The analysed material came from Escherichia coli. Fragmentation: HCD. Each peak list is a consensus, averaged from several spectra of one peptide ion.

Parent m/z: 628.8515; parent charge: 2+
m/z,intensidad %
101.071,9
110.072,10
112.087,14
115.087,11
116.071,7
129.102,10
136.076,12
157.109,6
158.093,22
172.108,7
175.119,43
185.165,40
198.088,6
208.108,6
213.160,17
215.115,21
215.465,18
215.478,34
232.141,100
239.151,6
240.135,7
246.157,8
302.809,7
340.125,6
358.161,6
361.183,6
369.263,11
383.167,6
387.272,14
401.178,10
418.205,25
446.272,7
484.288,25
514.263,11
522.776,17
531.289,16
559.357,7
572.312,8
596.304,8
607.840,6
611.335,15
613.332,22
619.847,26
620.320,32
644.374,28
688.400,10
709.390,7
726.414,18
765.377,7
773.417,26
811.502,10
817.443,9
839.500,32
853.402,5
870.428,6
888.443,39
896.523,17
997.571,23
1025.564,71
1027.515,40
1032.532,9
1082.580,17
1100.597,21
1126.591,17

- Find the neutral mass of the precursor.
  Taking the proton mass 1.00728 off the m/z and then multiplying by 2 gives 1255.688 Da.

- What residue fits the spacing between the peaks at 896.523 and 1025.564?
  Gap 129.041: glutamate (E), residue mass 129.043.

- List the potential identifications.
  IVRDELLGEGR (near certain)

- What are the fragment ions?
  [(112.09, "R-NH3 immonium"), (157.11, "y1-H2O"), (158.09, "y1-NH3"), (175.12, "y1"), (185.17, "a2"), (213.16, "b2"), (215.12, "y2-NH3"), (232.14, "y2"), (358.16, "DEL internal"), (361.18, "y3"), (369.26, "b3"), (401.18, "y4-NH3"), (418.21, "y4"), (484.29, "b4"), (514.26, "y5-NH3"), (522.78, "y9++"), (531.29, "y5"), (572.31, "y10++"), (596.30, "b5-NH3"), (613.33, "b5"), (619.85, "precursor-H2O++"), (644.37, "y6"), (709.39, "b6-NH3"), (726.41, "b6"), (773.42, "y7"), (811.50, "a7"), (839.50, "b7"), (870.43, "y8-H2O"), (888.44, "y8"), (896.52, "b8"), (997.57, "a9"), (1025.56, "b9"), (1027.52, "y9-NH3"), (1082.58, "b10"), (1126.59, "y10-NH3")]

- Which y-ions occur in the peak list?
  y1, y2, y3, y4, y5, y6, y7, y8, y9 and y10.